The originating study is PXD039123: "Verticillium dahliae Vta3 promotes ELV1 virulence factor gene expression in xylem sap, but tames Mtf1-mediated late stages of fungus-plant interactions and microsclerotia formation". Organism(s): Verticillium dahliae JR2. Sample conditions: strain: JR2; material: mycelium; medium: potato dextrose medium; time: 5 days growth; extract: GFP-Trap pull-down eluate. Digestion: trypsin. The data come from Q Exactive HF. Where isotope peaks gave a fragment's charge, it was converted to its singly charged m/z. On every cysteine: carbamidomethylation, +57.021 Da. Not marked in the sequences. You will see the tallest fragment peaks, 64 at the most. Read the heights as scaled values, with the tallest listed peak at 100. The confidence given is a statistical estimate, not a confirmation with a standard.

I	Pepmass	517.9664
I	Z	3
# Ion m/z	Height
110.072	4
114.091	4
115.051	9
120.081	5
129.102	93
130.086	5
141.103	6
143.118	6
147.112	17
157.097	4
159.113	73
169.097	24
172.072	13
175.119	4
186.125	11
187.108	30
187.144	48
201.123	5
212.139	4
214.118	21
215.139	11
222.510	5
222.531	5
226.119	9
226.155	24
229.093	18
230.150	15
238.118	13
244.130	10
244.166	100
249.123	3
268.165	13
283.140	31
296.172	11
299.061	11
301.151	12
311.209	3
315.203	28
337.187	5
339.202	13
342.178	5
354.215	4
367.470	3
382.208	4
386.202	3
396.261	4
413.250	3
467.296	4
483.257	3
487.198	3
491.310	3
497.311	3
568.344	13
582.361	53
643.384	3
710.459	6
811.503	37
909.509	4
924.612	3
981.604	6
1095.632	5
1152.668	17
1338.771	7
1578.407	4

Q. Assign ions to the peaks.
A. y1 +K at 147.112, y2 +P at 244.166, y3 +A at 315.203, y6 +PAV at 582.361, y7 +K at 710.459, y8 +T at 811.503, y10 +GI at 981.604, y10++ at 491.310, y12 +GN at 1152.668, y14 +SV at 1338.771, b2 +GG at 115.051, b3 +V at 214.118, b4 +S at 301.151, y1-H2O at 129.102, y1-NH3 at 130.086, y2-H2O at 226.155, y4-H2O at 396.261, b4-H2O at 283.140, b5-H2O at 382.208, a3 at 186.125, int PA-CO at 141.103, int GV at 157.097, int VS-CO at 159.113, int PA at 169.097, int GN at 172.072, int VS at 187.108, int IT-CO at 187.144, int TK-H2O at 212.139, int IT at 215.139, int GVS-H2O at 226.119, int GNG at 229.093, int TK at 230.150, int GVS at 244.130, int PAV at 268.165, int PAVA at 339.202, int GNGI at 342.178, int NGIT at 386.202

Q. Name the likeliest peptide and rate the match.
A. GGVSVGNGITKPAVAPK (confident)

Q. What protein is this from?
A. Thiamine thiazole synthase (thi4, U6EAH4), residues 18 to 34.

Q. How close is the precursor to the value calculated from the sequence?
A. The m/z should be 517.9666 in theory, so the error is -0.4 ppm.

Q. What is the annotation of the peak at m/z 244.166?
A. The ion at m/z 244.166 is y2, corresponding to the last 2 residues (PK), charge 1+.